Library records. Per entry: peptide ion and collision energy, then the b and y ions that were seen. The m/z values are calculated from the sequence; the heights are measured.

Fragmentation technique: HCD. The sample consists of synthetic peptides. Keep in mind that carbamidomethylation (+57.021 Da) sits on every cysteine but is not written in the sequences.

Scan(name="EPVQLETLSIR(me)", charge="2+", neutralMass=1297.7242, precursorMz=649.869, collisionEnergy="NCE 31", mass_to_charge=[1072.636,973.568,845.509,732.425,603.382,585.348,567.314,536.822,502.335,487.287,454.230,389.251,326.171,302.219,227.103,189.135], relInt=[180,460,889,999,519,80,30,10,170,30,50,240,30,50,50,170], label=["y9","y8","y7","y6","y5","y10^2","b5","y9^2","y4","y8^2","b4","y3","b3","y2","b2","y1"])

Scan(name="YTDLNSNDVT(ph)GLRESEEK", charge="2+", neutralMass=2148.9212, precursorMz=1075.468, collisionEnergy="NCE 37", mass_to_charge=[947.479,890.458,777.374,621.273,492.230,380.145,276.155,265.118,147.113], relInt=[699,100,340,110,190,999,140,240,150], label=["y8","y7","y6","y5","y4","b3","y2","b2","y1"])

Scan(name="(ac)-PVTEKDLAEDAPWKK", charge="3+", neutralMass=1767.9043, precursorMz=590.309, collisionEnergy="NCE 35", mass_to_charge=[1300.690,1172.595,1140.542,1057.568,944.484,896.472,873.446,825.435,815.428,765.894,744.404,715.370,712.351,650.848,629.377,558.340,529.287,472.745,469.229,461.287,437.227,372.706,340.187,279.674,275.208,239.139,147.113], relInt=[70,310,40,190,450,90,430,270,280,440,440,160,649,270,589,999,40,30,80,180,30,40,170,220,400,390,170], label=["y11","y10","b10","y9","y8","b8","y7","b7","y14^2","y13^2","y6","y12^2","b6","y11^2","y5","y4","y9^2","y8^2","b4","y3","y7^2","y6^2","b3","y4^2","y2","b2","y1"])

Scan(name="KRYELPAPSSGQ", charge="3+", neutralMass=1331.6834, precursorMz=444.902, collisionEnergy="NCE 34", mass_to_charge=[858.483,787.446,690.393,593.814,577.309,565.304,521.788,478.272,475.215,448.267,429.745,394.227,378.162,345.700,291.130,289.158,285.203,204.098,147.076], relInt=[769,100,290,70,140,40,100,130,60,40,999,300,10,120,30,30,20,190,779], label=["b7","b6","b5","b11^2","b4","b10^2","b9^2","b8^2","y5","b3","b7^2","b6^2","y4","b5^2","y3","b4^2","b2","y2","y1"])